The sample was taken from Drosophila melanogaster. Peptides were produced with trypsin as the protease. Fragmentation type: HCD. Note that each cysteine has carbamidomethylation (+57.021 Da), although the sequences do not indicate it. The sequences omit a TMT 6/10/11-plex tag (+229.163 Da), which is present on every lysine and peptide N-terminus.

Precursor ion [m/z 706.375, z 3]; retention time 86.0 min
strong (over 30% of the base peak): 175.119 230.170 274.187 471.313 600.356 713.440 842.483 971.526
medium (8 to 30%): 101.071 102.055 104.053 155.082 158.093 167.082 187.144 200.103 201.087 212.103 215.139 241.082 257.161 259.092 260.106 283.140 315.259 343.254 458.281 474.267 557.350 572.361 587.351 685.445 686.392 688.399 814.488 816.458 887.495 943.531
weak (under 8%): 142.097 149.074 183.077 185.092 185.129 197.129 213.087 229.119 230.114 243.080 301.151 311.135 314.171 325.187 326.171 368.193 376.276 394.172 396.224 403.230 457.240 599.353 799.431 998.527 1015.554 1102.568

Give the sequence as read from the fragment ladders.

For the precursor at m/z 706.375 in charge state 3+, the neutral mass is 2116.103 Da.

Reading the y ions from the C-terminus, with water plus a proton (19.018) as the start:
y1 175.119: +156.101 = R
y2 274.187: +99.068 = V
y3 403.230: +129.043 = E
y4 474.267: +71.037 = A
y5 587.351: +113.084 = L/I
y6 688.399: +101.048 = T
y7 816.458: +128.059 = Q
y8 887.495: +71.037 = A
y9 1015.554: +128.059 = Q
Delta mass, final y ion to intact peptide (MH+): 1101.56 = residues not identified by this step

Stepping through the b ions from the N-terminus, beginning from a proton (1.007):
b1 343.254: +342.247 = L/I with the terminal +229.16
b2 471.313: +128.059 = Q
b3 600.356: +129.043 = E
b4 713.440: +113.084 = L/I
b5 842.483: +129.043 = E
b6 971.526: +129.043 = E
b7 1102.568: +131.042 = M

The peptide comes out as IQEIEEMQAQTIAEVR, calculated mass 2116.104 Da. Caveat: nothing in these steps tells L from I.

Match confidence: 0.99
Fragment matches: [(101.071, "immonium Q"), (102.055, "immonium E"), (104.053, "immonium M"), (158.093, "y1-NH3"), (175.119, "y1"), (183.077, "int. AE-H2O"), (185.129, "int. IA"), (187.144, "int. TI-CO"), (197.129, "int. TI-H2O"), (200.103, "int. QA"), (201.087, "int. AE"), (212.103, "int. QT-H2O"), (215.139, "int. TI"), (229.119, "int. EV"), (230.114, "int. QT"), (230.170, "cleaved tag"), (241.082, "int. EE-H2O"), (257.161, "y2-NH3"), (259.092, "int. EE"), (260.106, "int. MQ"), (274.187, "y2"), (283.140, "int. AQT-H2O"), (301.151, "int. AQT"), (314.171, "int. IAE"), (315.259, "a1"), (343.254, "b1"), (403.230, "y3"), (457.240, "y4-NH3"), (471.313, "b2"), (474.267, "y4"), (572.361, "a3"), (587.351, "y5"), (600.356, "b3"), (685.445, "a4"), (688.399, "y6"), (713.440, "b4"), (799.431, "y7-NH3"), (814.488, "a5"), (816.458, "y7"), (842.483, "b5"), (887.495, "y8"), (943.531, "a6"), (971.526, "b6"), (998.527, "y9-NH3"), (1015.554, "y9"), (1102.568, "b7")]